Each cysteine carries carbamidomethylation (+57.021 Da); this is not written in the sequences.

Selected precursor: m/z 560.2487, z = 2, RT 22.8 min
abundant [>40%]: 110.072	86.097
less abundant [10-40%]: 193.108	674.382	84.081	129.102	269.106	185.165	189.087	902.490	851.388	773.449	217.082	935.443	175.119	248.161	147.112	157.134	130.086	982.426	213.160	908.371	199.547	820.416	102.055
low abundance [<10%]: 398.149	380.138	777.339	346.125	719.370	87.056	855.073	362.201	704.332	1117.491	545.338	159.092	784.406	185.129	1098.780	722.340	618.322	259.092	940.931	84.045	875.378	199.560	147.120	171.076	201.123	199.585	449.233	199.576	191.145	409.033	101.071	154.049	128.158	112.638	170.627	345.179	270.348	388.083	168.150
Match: HMEWSSNTK (99%)
Chemical formula: C47H70N14O16S; Theoretical neutral mass: 1118.4815 Da; Cleavages seen: 7 of 8; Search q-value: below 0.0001; Stretches of unproven order: W4-S5
Ion assignments: {"84.045": "imm. E-H2O", "84.081": "imm. K-NH3", "87.056": "imm. N", "102.055": "imm. E", "110.072": "imm. H", "129.102": "y1-H2O+", "130.086": "y1-NH3+", "147.112": "y1+", "159.092": "imm. W", "248.161": "y2+", "269.106": "b2+", "345.179": "y3-NH3+", "362.201": "y3+", "380.138": "b3-H2O+", "398.149": "b3+", "449.233": "y4+", "704.332": "y6-H2O+", "722.340": "y6+", "851.388": "y7+", "982.426": "y8+"}
Further peaks fit a co-eluting peptide: SEEVEELKR (2+, m/z 559.79): y1+ 175.119, b2+ 217.082, b3+ 346.125, y4+ 545.338, y5+ 674.382, y6+ 773.449, y7+ 902.490

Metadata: Sample species: Schistosoma mansoni. Sample details: material: esophageal fragment; time: adult, 45 days after mouse infection. Protein digestion was performed with trypsin.